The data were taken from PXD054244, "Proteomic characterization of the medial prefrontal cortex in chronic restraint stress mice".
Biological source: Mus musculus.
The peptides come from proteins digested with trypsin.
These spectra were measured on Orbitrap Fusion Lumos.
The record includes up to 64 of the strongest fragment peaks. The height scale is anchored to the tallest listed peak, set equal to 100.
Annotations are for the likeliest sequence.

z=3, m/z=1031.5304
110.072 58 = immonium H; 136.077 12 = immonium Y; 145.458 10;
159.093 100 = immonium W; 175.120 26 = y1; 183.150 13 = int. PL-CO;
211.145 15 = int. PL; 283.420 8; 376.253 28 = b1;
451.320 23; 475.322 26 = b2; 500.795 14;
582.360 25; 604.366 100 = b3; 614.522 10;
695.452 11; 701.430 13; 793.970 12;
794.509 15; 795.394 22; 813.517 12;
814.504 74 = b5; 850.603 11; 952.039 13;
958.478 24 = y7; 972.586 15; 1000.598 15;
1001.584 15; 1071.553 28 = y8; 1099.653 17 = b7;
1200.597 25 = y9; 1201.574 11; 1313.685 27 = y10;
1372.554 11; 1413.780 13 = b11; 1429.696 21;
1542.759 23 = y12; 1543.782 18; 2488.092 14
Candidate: [TMTpro]-AVEPLWVEGAGHNDIELYSQYLER 99%
PTMs: a TMTpro tag on the N-terminus | Elemental formula: C134[13C]7H211N33[15N]2O43 | Calculated monoisotopic mass: 3091.5576 Da | Matched intensity: 66% | Bond coverage: 12 of 23 | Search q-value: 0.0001 | Protein match: Alpha/beta hydrolase domain-containing protein 17A (Abhd17a, Q99JW1) | Organism: Mus musculus | Stretches of unproven order: P4-L5, W6-V7, E8-G11, N13-D14, Y18-E23